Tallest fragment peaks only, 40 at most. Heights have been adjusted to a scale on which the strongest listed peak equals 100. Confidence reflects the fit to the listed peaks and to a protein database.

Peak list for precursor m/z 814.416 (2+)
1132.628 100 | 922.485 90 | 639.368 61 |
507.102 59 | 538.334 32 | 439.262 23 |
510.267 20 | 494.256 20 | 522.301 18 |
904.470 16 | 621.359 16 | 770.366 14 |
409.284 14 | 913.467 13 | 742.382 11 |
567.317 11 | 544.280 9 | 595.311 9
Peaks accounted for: 409.284: b4; 538.334: b5 +E; 639.368: b6 +T; 922.485: b9 +PEG; 1132.628: b11 +PI; 621.359: b6-H2O; 904.470: b9-H2O
Leading candidate: VPVLETPEGPIFESN (leaning, 80%); alternatively another sequence or form (doubtful, 20%)

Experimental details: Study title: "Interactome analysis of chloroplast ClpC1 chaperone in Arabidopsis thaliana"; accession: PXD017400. Organism: Arabidopsis thaliana. Recorded for this sample: material: rosette leaf, StrepTactin affinity eluate. Cleavage enzyme: trypsin. Acquired on Q Exactive.